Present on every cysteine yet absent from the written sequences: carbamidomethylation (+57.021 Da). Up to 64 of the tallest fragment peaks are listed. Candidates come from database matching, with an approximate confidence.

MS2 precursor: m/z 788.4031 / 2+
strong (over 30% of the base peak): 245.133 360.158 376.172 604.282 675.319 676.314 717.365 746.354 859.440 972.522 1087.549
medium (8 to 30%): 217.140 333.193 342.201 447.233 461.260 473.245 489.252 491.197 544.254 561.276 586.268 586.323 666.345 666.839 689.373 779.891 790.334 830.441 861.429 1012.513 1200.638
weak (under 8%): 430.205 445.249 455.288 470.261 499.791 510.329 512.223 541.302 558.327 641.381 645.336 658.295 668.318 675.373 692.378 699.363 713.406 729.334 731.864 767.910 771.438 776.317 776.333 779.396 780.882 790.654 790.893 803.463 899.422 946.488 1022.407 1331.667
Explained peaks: 245.133 [b2], 333.193 [y2], 342.201 [int. LDI], 360.158 [int. MLD], 376.172 [b3], 430.205 [y3-NH3], 447.233 [y3], 455.288 [int. LDIL], 461.260 [a4], 473.245 [int. MLDI], 489.252 [b4], 491.197 [int. MMLD], 544.254 [y4-NH3], 561.276 [y4], 586.268 [b5-H2O], 604.282 [b5], 658.295 [y5-NH3], 666.345 [y11++], 675.319 [y5], 689.373 [a6], 699.363 [b6-H2O], 717.365 [b6], 729.334 [y6-NH3], 731.864 [y12++], 746.354 [y6], 779.396 [precursor-H2O++], 779.891 [precursor-NH3++], 830.441 [b7], 859.440 [y7], 972.522 [y8], 1087.549 [y9], 1200.638 [y10], 1331.667 [y11]
Call: LMMLDILANNNWK (almost certain, 99%)
Modified residues: none; Calculated mass: 1574.7949 Da; Error: -2.1 ppm; Share of listed intensity explained: 75%; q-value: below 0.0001; Neutral mass: 1574.792 Da

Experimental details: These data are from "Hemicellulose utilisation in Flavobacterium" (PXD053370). The sample was prepared from Flavobacterium sp. F52. Sample conditions: material: whole cells; medium: minimal A medium with glucose. Cleavage enzyme: trypsin. Instrument for these spectra: Orbitrap Fusion.